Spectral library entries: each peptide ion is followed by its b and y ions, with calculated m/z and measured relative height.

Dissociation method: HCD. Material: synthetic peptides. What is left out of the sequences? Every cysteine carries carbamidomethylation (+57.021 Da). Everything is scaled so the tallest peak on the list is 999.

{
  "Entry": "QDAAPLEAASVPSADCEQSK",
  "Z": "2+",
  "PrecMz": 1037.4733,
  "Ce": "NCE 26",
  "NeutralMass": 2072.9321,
  "mzs": [147.113,234.145,244.093,315.130,362.203,386.167,483.220,491.246,596.304,651.277,725.346,766.304,796.384,837.341,844.893,867.421,880.412,915.931,924.373,954.453,1021.425,1053.521,1120.494,1207.526,1278.563,1349.600,1478.643,1688.780],
  "intensities": [3,15,26,77,10,181,8,7,29,33,63,30,64,17,206,75,42,8,14,45,999,120,90,147,113,92,34,81],
  "ann": ["y1","y2","b2","b3","y3","b4","b5","y4","b6","y5","b7","y6","b8","y7","y16++","b9","y17++","y18++","y8","b10","y9","b11","y10","y11","y12","y13","y14","y16"]
}

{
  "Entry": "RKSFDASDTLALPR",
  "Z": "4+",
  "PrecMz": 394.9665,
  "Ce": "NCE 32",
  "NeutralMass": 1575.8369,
  "mzs": [136.589,175.119,193.132,260.156,272.172,285.203,317.669,336.830,353.188,372.235,385.256,396.704,398.203,454.217,456.293,504.741,519.304,529.777,561.283,569.377,634.331,705.368,792.400,907.427,1008.474],
  "intensities": [18,251,9,7,519,11,37,14,46,11,273,56,3,289,999,81,35,10,9,60,145,78,45,97,24],
  "ann": ["y2++","y1","y3++","b4++","y2","b2","b5++","b9+++","b6++","b3","y3","b7++","b11+++","b8++","y4","b9++","b4","y10++","b10++","y5","b5","b6","b7","b8","b9"]
}

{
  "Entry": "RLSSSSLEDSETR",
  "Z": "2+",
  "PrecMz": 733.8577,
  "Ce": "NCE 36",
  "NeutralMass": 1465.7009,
  "mzs": [175.119,276.167,492.241,607.268,618.321,731.405,860.447,975.474,1062.506,1191.549,1197.523,1310.607],
  "intensities": [584,999,915,200,105,140,229,787,143,361,193,170],
  "ann": ["y1","y2","y4","y5","b6","b7","b8","b9","b10","b11","y11","y12"]
}

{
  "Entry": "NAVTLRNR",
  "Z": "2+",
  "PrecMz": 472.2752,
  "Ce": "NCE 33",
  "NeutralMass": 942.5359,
  "mzs": [175.119,186.087,279.677,285.156,289.162,379.735,415.254,655.389,659.395,758.463,769.432],
  "intensities": [999,967,93,325,164,199,389,149,311,119,228],
  "ann": ["y1","b2","y4++","b3","y2","y6++","y7++","b6","y5","y6","b7"]
}

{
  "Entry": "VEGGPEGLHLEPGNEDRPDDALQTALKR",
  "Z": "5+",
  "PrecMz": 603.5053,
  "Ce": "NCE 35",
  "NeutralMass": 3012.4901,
  "mzs": [175.119,208.653,229.118,244.171,286.140,294.695,303.214,339.201,343.161,358.724,415.266,416.298,450.785,487.335,500.271,508.298,588.383,608.304,614.338,632.657,692.389,713.366,716.441,749.902,759.052,809.379,814.424,815.754,829.525,858.768,871.445,891.119,899.956,948.482,1013.003,1015.589,1069.545,1227.669],
  "intensities": [407,20,554,128,56,139,121,16,20,90,48,263,41,462,25,21,999,24,91,273,69,24,489,56,120,38,24,62,25,26,55,48,86,350,81,37,94,24],
  "ann": ["y1","y3++","b2","y4++","b3","y5++","y2","y9+++","b4","y6++","y7++","y3","y8++","y4","y13+++","y9++","y5","b12++","y11++","y17+++","y12++","y19+++","y6","y13++","y20+++","b23+++","y14++","y22+++","y7","y23+++","y15++","y24+++","y16++","y17++","y18++","y9","y19++","y11"]
}

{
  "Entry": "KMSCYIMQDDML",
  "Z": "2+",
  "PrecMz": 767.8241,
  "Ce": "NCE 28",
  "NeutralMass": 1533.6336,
  "mzs": [132.102,260.143,263.142,347.175,392.180,457.700,493.196,507.205,521.730,579.243,636.757,670.269,752.295,783.353,865.379,914.393,1042.452,1157.479,1272.506,1403.546],
  "intensities": [163,60,367,52,42,35,17,106,28,60,34,257,74,999,17,490,126,97,723,70],
  "ann": ["y1","b2","y2","b3","b6++","b7++","y4","b4","b8++","b9++","b10++","b5","y6","b6","y7","b7","b8","b9","b10","b11"]
}

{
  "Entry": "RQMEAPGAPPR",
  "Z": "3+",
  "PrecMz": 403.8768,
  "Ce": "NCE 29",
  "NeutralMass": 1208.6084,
  "mzs": [175.119,185.116,272.172,273.129,285.167,297.672,369.224,416.207,440.262,497.283,518.256,545.250,594.336,616.287,665.373,770.361],
  "intensities": [203,75,92,12,147,631,500,241,198,999,44,938,603,696,17,223],
  "ann": ["y1","y3++","y2","b4++","b2","y6++","y3","b3","y4","y5","b10++","b4","y6","b5","y7","b7"]
}

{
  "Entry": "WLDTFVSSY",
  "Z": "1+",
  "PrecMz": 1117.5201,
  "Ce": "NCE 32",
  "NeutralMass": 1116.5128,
  "mzs": [182.081,269.113,300.171,356.145,415.198,455.214,516.245,602.282,663.314,703.330,762.382,849.414],
  "intensities": [157,212,763,153,999,47,514,23,376,11,208,20],
  "ann": ["y1","y2","b2","y3","b3","y4","b4","y5","b5","y6","b6","b7"]
}

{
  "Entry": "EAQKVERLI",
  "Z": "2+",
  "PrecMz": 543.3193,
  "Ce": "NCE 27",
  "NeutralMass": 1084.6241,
  "mzs": [132.102,201.087,245.186,329.146,379.250,401.287,421.230,443.279,457.241,477.772,478.798,530.330,556.309,629.398,685.352,757.493,885.552,954.537,956.589],
  "intensities": [38,78,53,179,147,155,234,268,40,366,451,669,133,999,36,720,161,13,9],
  "ann": ["y1","b2","y2","b3","y6++","y3","b7++","y7++","b4","b8++","y8++","y4","b5","y5","b6","y6","y7","b8","y8"]
}

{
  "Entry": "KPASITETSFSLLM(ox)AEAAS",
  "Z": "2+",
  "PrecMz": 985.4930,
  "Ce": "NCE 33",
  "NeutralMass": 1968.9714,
  "mzs": [106.050,177.087,226.155,248.124,297.192,377.167,384.224,497.308,531.777,575.293,598.356,631.835,688.377,727.398,761.895,797.413,828.446,897.453,915.478,1062.547,1149.579,1262.663,1375.747,1522.782],
  "intensities": [19,117,98,69,119,22,125,293,84,265,198,214,258,270,153,85,317,203,251,450,717,999,779,98],
  "ann": ["y1","y2","b2","y3","b3","y4","b4","b5","b10++","b11++","b6","b12++","b13++","b7","b14++","b15++","b8","b17++","b9","b10","b11","b12","b13","b14"]
}

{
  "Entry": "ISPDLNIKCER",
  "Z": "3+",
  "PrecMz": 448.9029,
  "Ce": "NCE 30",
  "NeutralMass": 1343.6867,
  "mzs": [175.119,201.123,296.647,298.176,304.162,353.189,410.211,413.203,464.192,466.753,524.266,572.793,592.287,616.309,640.330,705.371,819.414,932.498,1047.525],
  "intensities": [98,297,8,9,32,25,91,19,269,443,394,999,420,403,17,199,299,146,149],
  "ann": ["y1","b2","y4++","b3","y2","y5++","y6++","b4","y3","y7++","y8++","y9++","y4","y10++","b6","y5","y6","y7","y8"]
}

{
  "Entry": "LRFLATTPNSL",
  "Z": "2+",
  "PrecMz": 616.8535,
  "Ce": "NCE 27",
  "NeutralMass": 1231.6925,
  "mzs": [132.102,219.134,270.192,333.177,351.719,402.242,417.261,430.230,450.769,507.790,530.345,531.277,551.306,560.311,601.382,632.325,702.430,803.477,963.515,1014.573,1101.605,1119.616],
  "intensities": [48,174,24,22,3,12,11,579,10,37,97,111,154,3,133,14,183,999,5,203,40,5],
  "ann": ["y1","y2","b2","y3","b6++","b7++","b3","y4","b8++","b9++","b4","y5","b10++","y10++","b5","y6","b6","b7","y9","b9","b10","y10"]
}

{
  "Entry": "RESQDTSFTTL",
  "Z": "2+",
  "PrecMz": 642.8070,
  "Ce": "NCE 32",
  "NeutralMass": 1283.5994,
  "mzs": [132.102,233.150,286.151,308.638,334.197,359.162,373.183,402.678,501.242,526.736,616.269,717.316,804.348,951.417,1052.464,1153.512],
  "intensities": [217,768,26,30,90,51,22,31,93,160,468,398,999,949,547,115],
  "ann": ["y1","y2","b2","b5++","y3","b6++","b3","b7++","b4","b9++","b5","b6","b7","b8","b9","b10"]
}